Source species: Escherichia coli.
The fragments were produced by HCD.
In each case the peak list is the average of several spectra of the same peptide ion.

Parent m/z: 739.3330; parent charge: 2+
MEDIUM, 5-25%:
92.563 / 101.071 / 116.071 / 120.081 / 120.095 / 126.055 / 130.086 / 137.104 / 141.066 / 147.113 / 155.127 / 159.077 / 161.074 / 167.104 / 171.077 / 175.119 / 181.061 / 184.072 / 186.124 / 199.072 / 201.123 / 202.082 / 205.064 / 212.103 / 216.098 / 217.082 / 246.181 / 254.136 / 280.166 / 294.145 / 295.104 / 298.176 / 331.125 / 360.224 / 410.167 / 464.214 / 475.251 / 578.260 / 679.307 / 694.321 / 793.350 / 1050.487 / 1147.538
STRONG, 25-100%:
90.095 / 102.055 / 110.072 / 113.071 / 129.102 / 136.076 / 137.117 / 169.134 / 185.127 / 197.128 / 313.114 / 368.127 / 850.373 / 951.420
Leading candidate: ESNPVTGNTCDNVK (99%)
Modifications: none; Calculated monoisotopic mass: 1476.6515 Da; Share of listed intensity explained: 38%; Cleavages seen: 12 of 13; Protein match: Outer membrane protein A (ompA, P0A910); Position in protein: 302-315
Fragment matches: y9 951.420, y1-H2O 129.102, y8 850.373, b3-H2O 313.114, a1 102.055, y1 147.113, internal PVT 298.176, y3 360.224, y11 1147.538, b2-H2O 199.072, y1-NH3 130.086, y6 679.307, y5 578.260, y4 475.251, b3 331.125, internal PVT-H2O 280.166, y10 1050.487, y7 793.350, b2 217.082, y2 246.181, b4-H2O 410.167